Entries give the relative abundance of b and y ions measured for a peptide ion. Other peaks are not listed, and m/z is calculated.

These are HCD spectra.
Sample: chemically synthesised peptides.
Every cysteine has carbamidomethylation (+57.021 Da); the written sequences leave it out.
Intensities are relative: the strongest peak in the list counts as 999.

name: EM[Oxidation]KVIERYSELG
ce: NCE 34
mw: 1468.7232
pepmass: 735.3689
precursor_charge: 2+
mz: [189.123,277.085,405.180,451.742,504.249,576.790,597.330,617.333,641.311,670.848,697.853,724.362,853.405,966.489,1065.540,1065.557,1152.572,1193.652,1281.614]
intensity: [160,153,28,10,90,28,117,11,47,33,17,197,362,999,760,760,14,421,35]
ann: ["y2","b2","b3","b7^2","b4","b9^2","y10^2","b5","b10^2","y11^2","b11^2","y6","y7","y8","b8","y9","b9","y10","b10"]

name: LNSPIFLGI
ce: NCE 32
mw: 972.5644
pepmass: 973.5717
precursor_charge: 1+
mz: [189.123,228.134,302.207,315.166,412.219,449.276,525.303,659.413,672.372,746.445,785.456,842.477]
intensity: [157,595,117,999,861,318,523,580,680,89,341,114]
ann: ["y2","b2","y3","b3","b4","y4","b5","y6","b6","y7","b7","b8"]

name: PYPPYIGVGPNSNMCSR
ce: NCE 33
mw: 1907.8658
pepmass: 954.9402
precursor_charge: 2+
mz: [175.119,261.123,358.176,618.292,646.298,667.265,727.829,754.297,776.356,824.882,906.414,965.393,1022.414,1121.483,1178.504,1291.588,1454.651,1551.704,1648.757]
intensity: [34,135,109,6,19,8,8,10,83,999,8,90,226,53,227,73,35,62,10]
ann: ["y1","b2","b3","b5","y12^2","y5","y13^2","y6","y14^2","y15^2","y16^2","y8","y9","y10","y11","y12","y13","y14","y15"]

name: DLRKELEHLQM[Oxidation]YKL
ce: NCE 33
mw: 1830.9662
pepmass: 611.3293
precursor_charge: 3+
mz: [132.102,229.118,260.197,321.682,378.224,385.219,406.223,423.260,442.745,474.752,511.275,513.314,539.273,567.817,570.296,595.816,631.846,642.357,698.354,705.364,786.896,811.438,850.943,884.484,948.497,1021.543,1134.627]
intensity: [544,141,430,25,27,95,21,73,101,195,999,30,22,771,113,26,879,174,165,850,426,139,122,252,36,95,64]
ann: ["y1","b2","y2","b5^2","b6^2","b3","y6^2","y3","b7^2","y7^2","b8^2","b4","y8^2","b9^2","y4","y9^2","b10^2","b5","y5","b11^2","b12^2","y6","b13^2","b7","y7","b8","b9"]

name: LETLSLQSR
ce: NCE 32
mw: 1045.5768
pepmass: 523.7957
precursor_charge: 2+
mz: [175.119,243.134,262.151,344.182,390.210,503.294,590.326,703.410,804.457,933.500]
intensity: [163,595,41,216,84,187,717,275,999,195]
ann: ["y1","b2","y2","b3","y3","y4","y5","y6","y7","y8"]

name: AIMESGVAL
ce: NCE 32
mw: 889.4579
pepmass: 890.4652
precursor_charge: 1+
mz: [132.102,185.128,203.139,302.207,316.169,445.212,446.261,532.244,589.265,688.333,759.371]
intensity: [41,999,450,67,720,546,104,173,850,420,130]
ann: ["y1","b2","y2","y3","b3","b4","y5","b5","b6","b7","b8"]

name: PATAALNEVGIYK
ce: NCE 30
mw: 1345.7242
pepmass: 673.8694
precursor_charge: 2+
mz: [147.113,169.097,270.145,310.176,341.182,412.219,423.260,480.282,503.782,525.303,579.350,589.824,625.343,639.346,708.393,768.389,822.436,867.457,924.479,935.520,1006.557,1037.563,1077.594,1178.642,1249.679]
intensity: [261,999,664,548,387,373,85,457,18,147,239,31,24,45,134,88,549,45,101,539,634,27,416,675,305]
ann: ["y1","b2","b3","y2","b4","b5","y3","y4","y9^2","b6","y5","y11^2","y12^2","b7","y6","b8","y7","b9","b10","y8","y9","b11","y10","y11","y12"]

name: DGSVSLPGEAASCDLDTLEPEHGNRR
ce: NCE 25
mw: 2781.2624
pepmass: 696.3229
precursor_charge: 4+
mz: [173.056,175.119,260.088,359.156,433.223,446.188,497.744,554.286,559.272,571.265,600.276,604.810,623.955,647.634,656.325,662.324,718.866,742.006,776.379,779.701,842.389,856.394,865.439,899.910,913.426,935.429,970.948,1063.980,1112.506]
intensity: [34,44,126,44,49,32,18,64,59,61,64,140,35,29,26,225,145,999,249,109,61,194,44,304,57,159,70,39,89]
ann: ["b2","y1","b3","b4","y7^2","b5","y8^2","y9^2","b6","y14^3","y15^3","y10^2","y16^3","y17^3","b7","y11^2","y12^2","y20^3","y13^2","y21^3","b9","y14^2","y7","y15^2","b10","y16^2","y17^2","y19^2","y20^2"]

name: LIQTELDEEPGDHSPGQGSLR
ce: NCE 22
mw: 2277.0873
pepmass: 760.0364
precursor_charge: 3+
mz: [227.175,355.234,456.282,469.744,555.768,585.324,604.294,668.816,698.408,714.389,733.337,739.344,782.860,790.850,801.421,813.435,847.392,911.914,938.480,942.478,962.438,1026.467,1053.507,1071.520,1083.009,1207.581]
intensity: [317,252,87,20,13,133,390,126,60,81,191,9,18,478,30,19,766,333,9,12,999,827,10,34,32,26]
ann: ["b2","b3","b4","y9^2","y11^2","b5","y12^2","y13^2","b6","y7","y14^2","b13^2","b14^2","y15^2","y8","b7","y16^2","y17^2","y9","b8","y18^2","y19^2","y10","b9","y20^2","y12"]

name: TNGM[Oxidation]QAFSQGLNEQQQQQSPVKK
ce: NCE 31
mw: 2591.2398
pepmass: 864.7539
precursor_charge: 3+
mz: [147.113,216.098,273.119,275.208,374.276,420.155,471.329,548.213,558.361,599.831,619.250,664.352,686.420,721.373,766.319,777.915,806.426,814.478,870.455,913.971,942.537,987.506,1023.024,1038.431,1070.595,1087.053,1151.515,1189.082,1198.654,1327.696,1441.739,1611.845,1826.936]
intensity: [289,662,835,419,56,473,758,106,540,54,145,116,216,228,101,117,487,305,185,842,362,999,608,56,420,292,43,137,217,173,284,139,57]
ann: ["y1","b2","b3","y2","y3","b4","y4","b5","y5","y10^2","b6","y11^2","y6","y12^2","b7","y13^2","y14^2","y7","y15^2","y16^2","y8","y17^2","y18^2","b10","y9","y19^2","b11","y21^2","y10","y11","y12","y14","y16"]

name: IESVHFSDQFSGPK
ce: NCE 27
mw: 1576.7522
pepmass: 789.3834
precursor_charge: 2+
mz: [243.134,244.166,301.187,330.166,388.219,535.287,566.293,575.270,624.804,663.346,668.320,713.362,732.841,778.373,865.405,915.421,1012.473,1043.479,1149.532,1190.548,1335.633]
intensity: [149,82,102,218,87,67,359,975,191,161,717,200,267,89,506,94,999,51,740,75,111]
ann: ["b2","y2","y3","b3","y4","y5","b5","y10^2","y11^2","y6","y12^2","b6","y13^2","y7","y8","b8","y9","b9","y10","b10","y12"]